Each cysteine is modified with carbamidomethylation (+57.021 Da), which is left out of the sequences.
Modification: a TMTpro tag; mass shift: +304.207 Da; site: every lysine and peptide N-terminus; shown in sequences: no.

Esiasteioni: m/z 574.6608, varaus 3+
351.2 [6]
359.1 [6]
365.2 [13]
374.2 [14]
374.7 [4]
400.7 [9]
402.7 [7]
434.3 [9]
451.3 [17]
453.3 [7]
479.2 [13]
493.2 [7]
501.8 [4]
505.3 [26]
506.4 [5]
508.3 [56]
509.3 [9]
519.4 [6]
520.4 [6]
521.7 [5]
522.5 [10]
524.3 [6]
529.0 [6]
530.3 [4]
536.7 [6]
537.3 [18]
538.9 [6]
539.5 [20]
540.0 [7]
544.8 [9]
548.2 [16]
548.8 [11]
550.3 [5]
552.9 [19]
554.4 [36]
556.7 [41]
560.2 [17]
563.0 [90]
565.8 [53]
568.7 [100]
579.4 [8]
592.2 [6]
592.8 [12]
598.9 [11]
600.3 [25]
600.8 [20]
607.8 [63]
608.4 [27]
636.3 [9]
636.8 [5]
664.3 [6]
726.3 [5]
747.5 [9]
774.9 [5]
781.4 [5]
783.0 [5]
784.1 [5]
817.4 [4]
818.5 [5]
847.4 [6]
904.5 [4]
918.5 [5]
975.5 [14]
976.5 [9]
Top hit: EPGGTATGPAAGK
Certainty: confident
Alternatives: none found
PTMs: only the fixed ones; Calculated mass: 1720.9605 Da; Share of listed intensity explained: 40%; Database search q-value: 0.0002; Protein: chitinase (KY5_1172, A0A291Q350); Position in protein: 326-338; Taxon: Streptomyces formicae; Precursor neutral mass: 1720.961 Da; Order not shown by the fragments: P2-G4, T5-A6
Ion assignments: 451.3 = y1+, 508.3 = y2+, 579.4 = y3+, 747.5 = y5+, 402.7 = y6++, 453.3 = y7++, 539.5 = y9++, 434.3 = b1+, 817.4 = b6+, 918.5 = b7+, 975.5 = b8+, 536.7 = b9++, 607.8 = b11++, 479.2 = b8-H2O++, 598.9 = b11-H2O++, 560.2 = a3+, 374.2 = y5++ or b5++, 568.7 = precursor-H2O+++, 509.3 = y2+ 13C

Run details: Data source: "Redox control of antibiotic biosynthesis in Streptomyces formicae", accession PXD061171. The sample was taken from Streptomyces formicae. Sample conditions: material: whole-cell biomass; medium: SFM agar; time: 5 days growth. The protein sample was treated with trypsin for digestion. Instrument = Orbitrap Eclipse; fragmentation = CID. Expect fragment mass errors of up to 0.5 m/z.